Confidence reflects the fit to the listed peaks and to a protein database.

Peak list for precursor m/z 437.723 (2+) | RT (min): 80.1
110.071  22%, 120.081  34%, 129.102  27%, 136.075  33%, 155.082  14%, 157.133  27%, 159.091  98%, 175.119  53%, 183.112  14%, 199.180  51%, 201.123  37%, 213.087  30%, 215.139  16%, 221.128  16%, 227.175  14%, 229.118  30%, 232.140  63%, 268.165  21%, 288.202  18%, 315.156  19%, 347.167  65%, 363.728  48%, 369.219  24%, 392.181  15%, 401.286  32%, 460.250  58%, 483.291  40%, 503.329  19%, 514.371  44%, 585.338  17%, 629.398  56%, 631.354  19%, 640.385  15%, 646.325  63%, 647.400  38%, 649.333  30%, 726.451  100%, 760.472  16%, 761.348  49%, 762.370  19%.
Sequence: LDWVEGR (confident)
Chemical formula: C39H59N11O12
Monoisotopic mass: 873.4345 Da
Backbone bonds with an ion: 4 of 6
Taxon: Rhizobium leguminosarum
Order taken from the database: L1-D2, V4-E5
Matched peaks: 159.091 imm(W), 175.119 y1, 201.123 a2, 229.118 b2, 232.140 y2, 315.156 y5-NH3++, 460.250 y4, 646.325 y5
Apparently also in the isolation window: KSPGITPDILLR (3+, m/z 437.26): 288.202 y2, 401.286 y3, 483.291 b5, 514.371 y4, 629.398 y5, 726.451 y6

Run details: Cleaved with trypsin. Tandem mass spectra were obtained on Orbitrap Exploris 480 by means of HCD fragmentation.